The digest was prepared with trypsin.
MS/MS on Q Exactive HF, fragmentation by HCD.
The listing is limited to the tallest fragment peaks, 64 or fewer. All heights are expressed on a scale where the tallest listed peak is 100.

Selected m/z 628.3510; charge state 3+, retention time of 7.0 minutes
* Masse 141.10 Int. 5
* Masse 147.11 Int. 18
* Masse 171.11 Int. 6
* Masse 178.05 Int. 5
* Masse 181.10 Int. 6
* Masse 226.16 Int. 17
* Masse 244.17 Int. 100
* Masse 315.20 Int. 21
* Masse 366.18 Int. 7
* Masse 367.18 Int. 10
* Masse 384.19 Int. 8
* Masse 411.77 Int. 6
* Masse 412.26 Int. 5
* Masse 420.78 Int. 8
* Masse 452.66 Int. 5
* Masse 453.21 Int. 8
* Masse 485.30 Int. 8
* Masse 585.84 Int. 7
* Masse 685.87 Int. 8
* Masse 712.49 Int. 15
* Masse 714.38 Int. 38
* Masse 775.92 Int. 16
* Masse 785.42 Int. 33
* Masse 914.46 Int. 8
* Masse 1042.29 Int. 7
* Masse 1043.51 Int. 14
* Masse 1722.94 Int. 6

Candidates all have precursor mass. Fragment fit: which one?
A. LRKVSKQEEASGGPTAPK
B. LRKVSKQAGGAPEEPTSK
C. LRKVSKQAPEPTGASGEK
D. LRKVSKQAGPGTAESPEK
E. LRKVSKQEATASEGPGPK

A, which is LRKVSKQEEASGGPTAPK. In terms of matched b and y ions, the counts are 11 for A, 4 for B, 5 for C, 4 for D and 7 for E.

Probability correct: 99%
Labelled peaks: y1 at 147.11; y2-H2O at 226.16; y2 at 244.17; y3 at 315.20; b7-H2O^2 at 411.77; b7-NH3^2 at 412.26; b7^2 at 420.78; b8^2 at 485.30; b13^2 at 685.87; b6 at 712.49; y8 at 714.38; b15-H2O^2 at 775.92; y9 at 785.42; y10 at 914.46; y11 at 1043.51